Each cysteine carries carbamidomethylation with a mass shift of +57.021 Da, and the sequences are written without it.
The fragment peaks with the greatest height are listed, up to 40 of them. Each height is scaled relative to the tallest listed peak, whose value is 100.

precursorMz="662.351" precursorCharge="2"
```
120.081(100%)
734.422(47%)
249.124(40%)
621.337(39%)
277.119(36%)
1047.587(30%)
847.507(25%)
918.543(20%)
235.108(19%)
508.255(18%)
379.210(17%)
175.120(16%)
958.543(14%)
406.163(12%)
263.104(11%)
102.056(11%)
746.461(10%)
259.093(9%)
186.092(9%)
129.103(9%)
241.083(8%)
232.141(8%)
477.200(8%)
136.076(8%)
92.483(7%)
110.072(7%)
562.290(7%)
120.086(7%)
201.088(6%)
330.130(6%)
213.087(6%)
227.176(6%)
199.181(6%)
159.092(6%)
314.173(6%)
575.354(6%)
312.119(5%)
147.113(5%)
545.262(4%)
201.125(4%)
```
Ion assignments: 175.120 -> y1; 232.141 -> y2; 379.210 -> y3; 508.255 -> y4; 621.337 -> y5; 734.422 -> y6; 847.507 -> y7; 918.543 -> y8; 1047.587 -> y9; 277.119 -> b2; 406.163 -> b3; 477.200 -> b4; 249.124 -> a2; 199.181 -> int(LL-28); 201.088 -> int(EA); 227.176 -> int(LL); 241.083 -> int(EE-18); 259.093 -> int(EE); 312.119 -> int(EEA-18); 314.173 -> int(EAL); 330.130 -> int(EEA); 102.056 -> imm E; 120.081 -> imm F
Match: FEEALLLEFGR
Confidence in the match: very strong, 99%
Also possible: none found
PTMs: none
Chemical formula: C62H94N14O18
Monoisotopic mass: 1322.6871 Da
Measured neutral mass: 1322.687 Da

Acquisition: Species of origin: Dicentrarchus labrax. The protease used was trypsin. Mass spectrometer: Q Exactive.